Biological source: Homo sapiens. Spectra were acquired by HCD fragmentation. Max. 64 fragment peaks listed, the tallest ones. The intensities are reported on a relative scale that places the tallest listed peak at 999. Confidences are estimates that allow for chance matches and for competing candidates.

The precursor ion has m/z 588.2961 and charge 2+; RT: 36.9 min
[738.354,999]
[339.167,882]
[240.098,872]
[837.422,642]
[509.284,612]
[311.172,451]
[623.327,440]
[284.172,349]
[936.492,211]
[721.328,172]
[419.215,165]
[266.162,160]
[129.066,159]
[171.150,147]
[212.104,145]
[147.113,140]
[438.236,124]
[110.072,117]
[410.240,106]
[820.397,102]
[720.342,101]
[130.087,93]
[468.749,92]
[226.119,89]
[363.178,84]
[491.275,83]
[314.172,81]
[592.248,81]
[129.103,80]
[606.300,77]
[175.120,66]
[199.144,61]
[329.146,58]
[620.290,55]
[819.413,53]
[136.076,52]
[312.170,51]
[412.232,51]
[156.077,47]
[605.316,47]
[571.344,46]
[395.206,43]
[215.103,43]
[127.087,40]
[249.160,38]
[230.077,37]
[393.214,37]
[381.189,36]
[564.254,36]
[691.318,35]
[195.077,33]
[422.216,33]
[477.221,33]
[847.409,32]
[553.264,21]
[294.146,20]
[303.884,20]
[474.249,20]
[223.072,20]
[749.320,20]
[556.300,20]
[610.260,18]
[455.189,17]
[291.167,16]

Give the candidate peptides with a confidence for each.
{"(-17.03)-QQVVDNPQHK": "almost certain, 99%"}

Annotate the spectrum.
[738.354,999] [y6]
[339.167,882] [b3]
[240.098,872] [b2]
[837.422,642] [y7]
[509.284,612] [y4]
[311.172,451] [a3]
[623.327,440] [y5]
[284.172,349] [y2]
[936.492,211] [y8]
[721.328,172] [y6-NH3]
[419.215,165] [y7^2+]
[266.162,160] [y2-H2O]
[129.066,159] [unassigned]
[171.150,147] [internal-VV-CO]
[212.104,145] [a2]
[147.113,140] [y1]
[438.236,124] [b4]
[110.072,117] [immonium H]
[410.240,106] [a4]
[820.397,102] [y7-NH3]
[720.342,101] [y6-H2O]
[130.087,93] [y1-NH3]
[468.749,92] [y8^2+]
[226.119,89] [internal-PQ]
[363.178,84] [internal-PQH]
[491.275,83] [y4-H2O]
[314.172,81] [internal-VVD]
[592.248,81] [unassigned]
[129.103,80] [y1-H2O]
[606.300,77] [y5-NH3]
[175.120,66] [unassigned]
[199.144,61] [internal-VV]
[329.146,58] [internal-VDN]
[620.290,55] [unassigned]
[819.413,53] [y7-H2O]
[136.076,52] [unassigned]
[312.170,51] [y5^2+]
[412.232,51] [y3]
[156.077,47] [unassigned]
[605.316,47] [unassigned]
[571.344,46] [unassigned]
[395.206,43] [y3-NH3]
[215.103,43] [internal-VD]
[127.087,40] [unassigned]
[249.160,38] [unassigned]
[230.077,37] [internal-DN]
[393.214,37] [unassigned]
[381.189,36] [unassigned]
[564.254,36] [unassigned]
[691.318,35] [unassigned]
[195.077,33] [unassigned]
[422.216,33] [unassigned]
[477.221,33] [internal-NPQH]
[847.409,32] [unassigned]
[553.264,21] [b5]
[294.146,20] [unassigned]
[303.884,20] [unassigned]
[474.249,20] [unassigned]
[223.072,20] [b2-NH3]
[749.320,20] [unassigned]
[556.300,20] [unassigned]
[610.260,18] [unassigned]
[455.189,17] [internal-DNPQ]
[291.167,16] [unassigned]

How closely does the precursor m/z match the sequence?
The m/z should be 588.2938 in theory, so the error is +3.9 ppm.